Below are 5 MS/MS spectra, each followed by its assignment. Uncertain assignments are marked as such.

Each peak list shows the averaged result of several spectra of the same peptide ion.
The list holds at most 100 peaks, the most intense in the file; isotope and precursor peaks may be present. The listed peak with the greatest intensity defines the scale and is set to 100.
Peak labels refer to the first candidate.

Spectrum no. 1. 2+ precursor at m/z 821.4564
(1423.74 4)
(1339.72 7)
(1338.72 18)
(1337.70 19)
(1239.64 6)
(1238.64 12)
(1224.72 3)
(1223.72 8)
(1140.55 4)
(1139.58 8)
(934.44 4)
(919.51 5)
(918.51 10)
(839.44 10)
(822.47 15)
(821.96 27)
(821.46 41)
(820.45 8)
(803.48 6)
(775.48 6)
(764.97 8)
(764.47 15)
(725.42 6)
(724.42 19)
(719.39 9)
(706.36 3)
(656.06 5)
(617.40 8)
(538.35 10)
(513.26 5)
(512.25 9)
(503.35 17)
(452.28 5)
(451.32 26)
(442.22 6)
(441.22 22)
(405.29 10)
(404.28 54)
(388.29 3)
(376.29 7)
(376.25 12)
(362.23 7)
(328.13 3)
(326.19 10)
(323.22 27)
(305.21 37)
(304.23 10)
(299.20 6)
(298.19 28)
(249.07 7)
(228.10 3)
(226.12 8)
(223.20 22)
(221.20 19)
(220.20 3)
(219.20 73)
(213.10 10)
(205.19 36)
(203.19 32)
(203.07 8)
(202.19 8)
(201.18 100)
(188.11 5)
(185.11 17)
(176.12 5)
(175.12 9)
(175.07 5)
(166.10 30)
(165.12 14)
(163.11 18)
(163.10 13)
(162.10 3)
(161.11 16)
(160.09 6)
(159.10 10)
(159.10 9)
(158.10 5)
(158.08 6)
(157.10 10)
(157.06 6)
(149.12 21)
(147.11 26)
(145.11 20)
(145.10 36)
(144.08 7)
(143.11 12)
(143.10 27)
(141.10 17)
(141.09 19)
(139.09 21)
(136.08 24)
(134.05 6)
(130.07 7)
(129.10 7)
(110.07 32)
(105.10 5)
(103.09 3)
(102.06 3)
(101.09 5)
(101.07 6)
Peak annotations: 451.32 -> y1 +K(+304.21) | 538.35 -> y2 +S | 724.42 -> y4 +GE | 839.44 -> y5 +N(+0.98) | 1139.58 -> y8 +GGW | 1238.64 -> y9 +V | 404.28 -> b1 +(+304.21)-V | 503.35 -> b2 +V | 617.40 -> b4 +GG | 803.48 -> b5 +W | 918.51 -> b6 +N(+0.98) | 376.29 -> a1 | 775.48 -> a5 | 821.46 -> precursor²⁺ | 102.06 -> imm E | 159.10 -> imm W | 305.21 -> tag ion | 405.29 -> b1 M+1 | 725.42 -> y4 M+1 | 821.96 -> precursor²⁺ M+1 | 822.47 -> precursor²⁺ M+2 | 919.51 -> b6 M+1 | 1239.64 -> y9 M+1
Leading candidate: (+304.21)-VVGGWN(+0.98)GESK(+304.21)
Confidence in the match: confident, 99%

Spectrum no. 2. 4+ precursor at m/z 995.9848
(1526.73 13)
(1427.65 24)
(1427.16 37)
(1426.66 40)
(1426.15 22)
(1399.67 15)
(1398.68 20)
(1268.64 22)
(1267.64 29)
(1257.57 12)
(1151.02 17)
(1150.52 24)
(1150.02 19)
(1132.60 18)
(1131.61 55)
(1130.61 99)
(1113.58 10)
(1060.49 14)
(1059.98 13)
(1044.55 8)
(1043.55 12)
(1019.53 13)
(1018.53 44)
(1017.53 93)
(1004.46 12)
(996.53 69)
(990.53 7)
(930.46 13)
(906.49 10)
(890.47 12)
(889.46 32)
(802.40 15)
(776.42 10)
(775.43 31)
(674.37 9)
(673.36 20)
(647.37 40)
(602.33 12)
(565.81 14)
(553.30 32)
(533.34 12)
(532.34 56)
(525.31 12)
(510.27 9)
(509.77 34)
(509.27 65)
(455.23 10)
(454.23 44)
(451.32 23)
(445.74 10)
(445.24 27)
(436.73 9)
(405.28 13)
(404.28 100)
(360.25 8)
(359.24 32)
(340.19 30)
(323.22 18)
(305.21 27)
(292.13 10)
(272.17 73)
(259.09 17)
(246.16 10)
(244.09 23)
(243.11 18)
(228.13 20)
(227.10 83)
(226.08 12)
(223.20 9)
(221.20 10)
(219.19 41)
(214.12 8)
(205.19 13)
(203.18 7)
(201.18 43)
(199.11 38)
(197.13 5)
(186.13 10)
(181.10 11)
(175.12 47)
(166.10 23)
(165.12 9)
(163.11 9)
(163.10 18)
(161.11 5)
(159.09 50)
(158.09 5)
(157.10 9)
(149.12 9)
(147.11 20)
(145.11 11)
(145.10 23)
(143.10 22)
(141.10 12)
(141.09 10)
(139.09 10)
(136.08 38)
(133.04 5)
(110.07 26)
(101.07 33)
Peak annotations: 175.12 -> y1 +R | 246.16 -> y2 +A | 359.24 -> y3 +I | 602.33 -> y5 +QD | 673.36 -> y6 +A | 802.40 -> y7 +E | 930.46 -> y8 +Q | 1043.55 -> y9 +L | 1267.64 -> y11 +HS | 1398.68 -> y12 +M | 1526.73 -> y13 +Q | 1004.46 -> y17²⁺ | 1150.02 -> y19²⁺ +YQ | 404.28 -> b1 +(+304.21)-V | 532.34 -> b2 +Q | 647.37 -> b3 +D | 775.43 -> b4 +Q | 889.46 -> b5 +N | 1017.53 -> b6 +Q | 1130.61 -> b7 +I | 1426.15 -> b21²⁺ | 158.09 -> y1-NH3 | 1059.98 -> y18-NH3²⁺ | 1113.58 -> b7-NH3 | 186.13 -> int NV-CO | 199.11 -> int PE-CO | 214.12 -> int NV | 227.10 -> int PE | 228.13 -> int LN | 243.11 -> int QN | 244.09 -> int QD | 292.13 -> int YQ | 340.19 -> int IPE | 454.23 -> int PELN | 553.30 -> int PELNV | 101.07 -> imm Q | 110.07 -> imm H | 133.04 -> imm C(cam) | 136.08 -> imm Y | 305.21 -> tag ion | 360.25 -> y3 M+1 | 405.28 -> b1 M+1 | 455.23 -> int PELN M+1 | 533.34 -> b2 M+1 | 674.37 -> y6 M+1 | 776.42 -> b4 M+1 | 890.47 -> b5 M+1 | 1018.53 -> b6 M+1 | 1019.53 -> b6 M+2 | 1044.55 -> y9 M+1 | 1060.49 -> y18-NH3²⁺ M+1 | 1131.61 -> b7 M+1 | 1132.60 -> b7 M+2 | 1150.52 -> y19²⁺ M+1 | 1151.02 -> y19²⁺ M+2 | 1268.64 -> y11 M+1 | 1399.67 -> y12 M+1 | 1426.66 -> b21²⁺ M+1 | 1427.16 -> b21²⁺ M+2 | 1427.65 -> b21²⁺ M+3
Leading candidate: (+304.21)-VQDQNQIPELNVYQC(+57.02)GTYQMHSLQEAQDIAR
Confidence in the match: confident, 99%

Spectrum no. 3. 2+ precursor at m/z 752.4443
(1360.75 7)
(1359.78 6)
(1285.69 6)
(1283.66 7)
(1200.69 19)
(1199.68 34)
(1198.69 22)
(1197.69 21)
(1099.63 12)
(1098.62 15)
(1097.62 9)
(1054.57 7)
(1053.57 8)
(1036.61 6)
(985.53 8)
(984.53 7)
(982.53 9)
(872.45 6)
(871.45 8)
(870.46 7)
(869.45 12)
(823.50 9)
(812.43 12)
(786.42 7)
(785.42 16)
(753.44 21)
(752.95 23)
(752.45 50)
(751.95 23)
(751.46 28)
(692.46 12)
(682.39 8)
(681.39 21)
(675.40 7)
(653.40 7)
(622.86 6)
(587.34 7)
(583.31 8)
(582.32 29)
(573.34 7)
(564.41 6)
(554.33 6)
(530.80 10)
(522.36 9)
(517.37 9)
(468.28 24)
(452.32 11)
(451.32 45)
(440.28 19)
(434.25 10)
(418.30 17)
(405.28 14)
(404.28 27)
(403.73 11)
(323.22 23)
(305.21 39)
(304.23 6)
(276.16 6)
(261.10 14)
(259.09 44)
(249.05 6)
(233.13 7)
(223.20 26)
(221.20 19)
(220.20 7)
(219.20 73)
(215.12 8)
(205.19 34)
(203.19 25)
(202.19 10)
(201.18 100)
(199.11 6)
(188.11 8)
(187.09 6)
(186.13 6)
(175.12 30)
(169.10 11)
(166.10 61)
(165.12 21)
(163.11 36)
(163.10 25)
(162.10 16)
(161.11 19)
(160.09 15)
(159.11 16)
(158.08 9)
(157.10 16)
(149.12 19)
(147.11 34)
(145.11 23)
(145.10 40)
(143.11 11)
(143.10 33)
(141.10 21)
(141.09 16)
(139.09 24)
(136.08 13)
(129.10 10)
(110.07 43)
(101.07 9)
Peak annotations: 451.32 -> y1 +K(+304.21) | 522.36 -> y2 +A | 692.46 -> y4 +GL | 823.50 -> y5 +M | 1036.61 -> y7 +NV | 468.28 -> b1 +(+304.21)-Y | 582.32 -> b2 +N | 681.39 -> b3 +V | 812.43 -> b4 +M | 869.45 -> b5 +G | 982.53 -> b6 +L | 1053.57 -> b7 +A | 440.28 -> a1 | 554.33 -> a2 | 653.40 -> a3 | 752.45 -> precursor²⁺ | 136.08 -> imm Y | 305.21 -> tag ion | 452.32 -> y1 M+1 | 682.39 -> b3 M+1 | 752.95 -> precursor²⁺ M+1 | 870.46 -> b5 M+1 | 1054.57 -> b7 M+1
Leading candidate: (+304.21)-YNVMGLAK(+304.21)
Confidence in the match: confident, 99%

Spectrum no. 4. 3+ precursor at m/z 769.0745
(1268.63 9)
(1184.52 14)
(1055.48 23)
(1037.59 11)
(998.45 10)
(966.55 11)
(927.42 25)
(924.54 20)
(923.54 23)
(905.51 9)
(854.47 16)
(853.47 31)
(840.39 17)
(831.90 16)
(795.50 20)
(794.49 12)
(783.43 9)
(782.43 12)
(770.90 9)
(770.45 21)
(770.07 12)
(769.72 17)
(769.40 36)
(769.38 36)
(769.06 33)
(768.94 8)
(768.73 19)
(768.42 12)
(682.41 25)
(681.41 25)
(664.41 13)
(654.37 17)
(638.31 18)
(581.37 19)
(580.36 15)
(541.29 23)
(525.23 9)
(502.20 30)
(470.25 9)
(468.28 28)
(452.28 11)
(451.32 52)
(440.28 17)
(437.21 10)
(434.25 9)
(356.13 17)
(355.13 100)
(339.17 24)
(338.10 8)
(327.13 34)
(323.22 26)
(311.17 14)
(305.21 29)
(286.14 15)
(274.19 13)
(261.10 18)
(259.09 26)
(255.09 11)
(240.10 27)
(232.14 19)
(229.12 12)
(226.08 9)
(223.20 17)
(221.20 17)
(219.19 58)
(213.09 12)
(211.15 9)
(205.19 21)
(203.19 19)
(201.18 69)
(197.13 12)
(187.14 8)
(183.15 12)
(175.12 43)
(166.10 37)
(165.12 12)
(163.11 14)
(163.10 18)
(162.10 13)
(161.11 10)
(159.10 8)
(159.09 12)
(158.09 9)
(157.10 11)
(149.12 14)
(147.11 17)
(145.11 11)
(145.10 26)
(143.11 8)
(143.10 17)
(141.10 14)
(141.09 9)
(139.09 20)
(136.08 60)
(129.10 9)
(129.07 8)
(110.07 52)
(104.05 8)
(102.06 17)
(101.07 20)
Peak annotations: 175.12 -> y1 +R | 470.25 -> y4 +GHT | 541.29 -> y5 +A | 654.37 -> y6 +L | 782.43 -> y7 +Q | 853.47 -> y8 +A | 966.55 -> y9 +L | 1037.59 -> y10 +A | 468.28 -> b1 +(+304.21)-Y | 581.37 -> b2 +I | 682.41 -> b3 +T | 795.50 -> b4 +I | 1268.63 -> b8 | 158.09 -> y1-NH3 | 664.41 -> b3-H2O | 440.28 -> a1 | 101.07 -> imm Q | 102.06 -> imm E | 110.07 -> imm H | 136.08 -> imm Y | 305.21 -> tag ion | 783.43 -> y7 M+1 | 854.47 -> y8 M+1
Leading candidate: (+304.21)-YITIENN(+0.98)DALAQLAGHTR
Confidence in the match: possible, 50%
Other candidates: (+304.21)-YITIEN(+0.98)NDALAQLAGHTR, possible, 50%
The site of the modification is ambiguous.

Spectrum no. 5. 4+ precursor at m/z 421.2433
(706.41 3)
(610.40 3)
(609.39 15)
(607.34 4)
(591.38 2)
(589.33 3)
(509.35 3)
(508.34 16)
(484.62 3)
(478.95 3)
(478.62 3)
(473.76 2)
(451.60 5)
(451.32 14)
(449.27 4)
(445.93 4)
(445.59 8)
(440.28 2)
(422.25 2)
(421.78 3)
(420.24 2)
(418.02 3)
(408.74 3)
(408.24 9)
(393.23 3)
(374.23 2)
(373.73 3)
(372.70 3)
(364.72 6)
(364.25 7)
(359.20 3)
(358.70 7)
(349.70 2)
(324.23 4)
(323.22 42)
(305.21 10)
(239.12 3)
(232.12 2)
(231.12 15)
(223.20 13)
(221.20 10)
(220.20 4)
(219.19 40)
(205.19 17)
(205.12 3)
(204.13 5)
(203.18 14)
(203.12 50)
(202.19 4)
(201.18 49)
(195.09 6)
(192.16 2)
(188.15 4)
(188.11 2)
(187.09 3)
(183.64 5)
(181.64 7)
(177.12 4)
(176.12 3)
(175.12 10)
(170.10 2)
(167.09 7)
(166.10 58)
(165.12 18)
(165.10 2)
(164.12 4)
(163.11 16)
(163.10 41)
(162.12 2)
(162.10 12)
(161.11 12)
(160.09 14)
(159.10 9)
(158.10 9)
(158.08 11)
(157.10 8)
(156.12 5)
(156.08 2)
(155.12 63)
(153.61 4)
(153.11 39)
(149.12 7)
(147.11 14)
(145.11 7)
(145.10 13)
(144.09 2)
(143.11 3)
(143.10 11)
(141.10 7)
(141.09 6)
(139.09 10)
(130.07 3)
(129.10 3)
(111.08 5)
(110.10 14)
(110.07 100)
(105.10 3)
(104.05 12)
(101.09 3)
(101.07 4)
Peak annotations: 451.32 -> y1 +K(+304.21) | 508.34 -> y2 +G | 609.39 -> y3 +T | 373.73 -> y4²⁺ +H | 591.38 -> y3-H2O | 364.72 -> y4-H2O²⁺ | 393.23 -> y5-H2O²⁺ | 607.34 -> b10-H2O²⁺ | 104.05 -> imm M | 110.07 -> imm H | 305.21 -> tag ion | 111.08 -> imm H M+1 | 374.23 -> y4²⁺ M+1 | 509.35 -> y2 M+1 | 610.40 -> y3 M+1
Leading candidate: (+304.21)-VMVSGTGHTGK(+304.21)
Confidence in the match: probable, 90%

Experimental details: Sample source (organism): Escherichia coli. Fragmentation mode: HCD.